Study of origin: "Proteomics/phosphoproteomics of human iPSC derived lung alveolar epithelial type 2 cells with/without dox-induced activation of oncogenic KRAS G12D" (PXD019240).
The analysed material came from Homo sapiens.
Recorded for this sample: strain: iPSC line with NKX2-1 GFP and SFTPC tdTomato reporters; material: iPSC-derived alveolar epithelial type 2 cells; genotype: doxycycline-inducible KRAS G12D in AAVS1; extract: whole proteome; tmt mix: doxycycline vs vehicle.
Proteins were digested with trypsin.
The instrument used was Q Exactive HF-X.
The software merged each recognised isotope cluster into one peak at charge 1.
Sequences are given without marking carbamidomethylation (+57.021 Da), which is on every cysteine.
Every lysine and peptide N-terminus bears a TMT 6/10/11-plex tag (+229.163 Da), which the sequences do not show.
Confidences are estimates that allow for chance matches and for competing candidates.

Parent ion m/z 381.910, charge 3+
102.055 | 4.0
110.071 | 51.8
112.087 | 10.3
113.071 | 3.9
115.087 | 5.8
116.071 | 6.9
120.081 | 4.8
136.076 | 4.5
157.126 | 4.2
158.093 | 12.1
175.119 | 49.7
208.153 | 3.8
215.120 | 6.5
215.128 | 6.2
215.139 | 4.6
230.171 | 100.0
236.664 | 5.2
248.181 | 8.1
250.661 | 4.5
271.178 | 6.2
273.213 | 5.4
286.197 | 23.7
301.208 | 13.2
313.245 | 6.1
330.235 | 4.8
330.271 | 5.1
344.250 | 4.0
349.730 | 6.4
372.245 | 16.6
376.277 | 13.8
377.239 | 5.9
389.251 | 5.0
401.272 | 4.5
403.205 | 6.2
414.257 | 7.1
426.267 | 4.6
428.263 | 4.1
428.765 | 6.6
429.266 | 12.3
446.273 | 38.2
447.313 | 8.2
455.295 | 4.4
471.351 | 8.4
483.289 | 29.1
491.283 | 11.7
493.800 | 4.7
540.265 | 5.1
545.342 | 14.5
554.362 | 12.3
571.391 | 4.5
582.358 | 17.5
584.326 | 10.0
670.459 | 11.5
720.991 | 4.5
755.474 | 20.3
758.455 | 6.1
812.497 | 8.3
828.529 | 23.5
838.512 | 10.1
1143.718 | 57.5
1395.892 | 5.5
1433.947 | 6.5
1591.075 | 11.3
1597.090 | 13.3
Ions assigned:
175.12  y1
389.25  y3
446.27  y4
545.34  y5
758.46  y8
250.66  b3++
349.73  b5++
755.47  b6
428.77  b7++
158.09  y1-NH3
271.18  y2-NH3
428.26  y4-H2O
215.13  y4-NH3++
426.27  b2-NH3
483.29  b3-NH3
582.36  b4-NH3
838.51  b7-H2O
1143.72  precursor
112.09  Imm-R-NH3
230.17  intact tag
Candidates:
- RGGVVGTLR - 99%
Calculated mass: 1142.7087 Da
Bond coverage: 7 of 8
Source protein: Protein HGH1 homolog (HGH1, Q9BTY7)
Residues: 217-225
Precursor neutral mass: 1142.708 Da